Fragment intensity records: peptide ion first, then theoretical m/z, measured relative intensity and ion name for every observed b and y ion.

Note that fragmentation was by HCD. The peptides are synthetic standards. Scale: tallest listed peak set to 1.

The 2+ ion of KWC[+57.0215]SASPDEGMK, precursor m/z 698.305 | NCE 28
147.113(0.18) "y1"
278.153(0.06) "y2"
315.182(0.16) "b2"
335.175(0.27) "y3"
464.217(0.45) "y4"
475.212(0.12) "b3"
541.218(0.02) "y10²⁺"
562.244(0.02) "b4"
633.281(0.10) "b5"
634.258(0.21) "y11²⁺"
676.297(0.43) "y6"
720.313(0.15) "b6"
763.329(0.31) "y7"
834.366(0.21) "y8"
921.398(0.58) "y9"
932.393(0.27) "b8"
1061.436(0.09) "b9"
1081.429(1.00) "y10"
1118.457(0.15) "b10"
1249.498(0.15) "b11"
1267.508(0.61) "y11"

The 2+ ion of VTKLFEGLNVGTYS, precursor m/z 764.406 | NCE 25
106.050(0.01) "y1"
201.123(0.08) "b2"
269.113(1.00) "y2"
329.218(0.10) "b3"
370.161(0.09) "y3"
427.182(0.19) "y4"
442.302(0.17) "b4"
501.785(0.06) "b9²⁺"
526.251(0.17) "y5"
551.319(0.07) "b10²⁺"
579.830(0.04) "b11²⁺"
589.371(0.19) "b5"
630.353(0.15) "b12²⁺"
640.294(0.22) "y6"
664.348(0.01) "y12²⁺"
711.885(0.09) "b13²⁺"
714.872(0.01) "y13²⁺"
718.413(0.29) "b6"
753.378(0.03) "y7"
775.435(0.05) "b7"
810.399(0.09) "y8"
888.519(0.28) "b8"
939.442(0.09) "y9"
1002.562(0.20) "b9"
1086.510(0.04) "y10"
1101.630(0.33) "b10"
1158.652(0.12) "b11"
1199.594(0.03) "y11"
1259.699(0.36) "b12"
1327.689(0.04) "y12"
1428.737(0.01) "y13"

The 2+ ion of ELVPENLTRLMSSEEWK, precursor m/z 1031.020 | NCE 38
147.113(0.36) "y1"
243.134(1.00) "b2"
333.192(0.51) "y2"
462.235(0.04) "y3"
583.287(0.04) "y9²⁺"
678.309(0.04) "y5"
765.341(0.05) "y6"
860.422(0.15) "y14²⁺"
1719.837(0.06) "y14"

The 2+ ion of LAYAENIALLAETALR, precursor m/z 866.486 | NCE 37
175.119(0.27) "y1"
185.128(0.29) "b2"
288.203(0.05) "y2"
348.192(0.26) "b3"
359.240(0.08) "y3"
419.229(0.07) "b4"
460.288(0.28) "y4"
548.271(0.04) "b5"
589.330(0.13) "y5"
660.367(0.38) "y6"
662.314(0.07) "b6"
773.452(0.40) "y7"
775.398(0.03) "b7"
846.436(0.02) "b8"
886.536(0.39) "y8"
957.573(1.00) "y9"
959.520(0.01) "b9"
1070.657(0.20) "y10"
1184.700(0.30) "y11"
1313.742(0.22) "y12"
1384.779(0.17) "y13"
1547.843(0.04) "y14"
1618.880(0.01) "y15"

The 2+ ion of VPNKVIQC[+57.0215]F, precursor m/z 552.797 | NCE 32
166.086(0.40) "y1"
197.128(0.12) "b2"
326.117(0.81) "y2"
439.266(0.32) "b4"
454.175(0.17) "y3"
470.258(0.06) "b8²⁺"
503.263(1.00) "y8²⁺"
538.335(0.18) "b5"
651.419(0.18) "b6"
779.477(0.23) "b7"
794.423(0.12) "y6"
908.466(0.38) "y7"
939.508(0.06) "b8"
1005.519(0.39) "y8"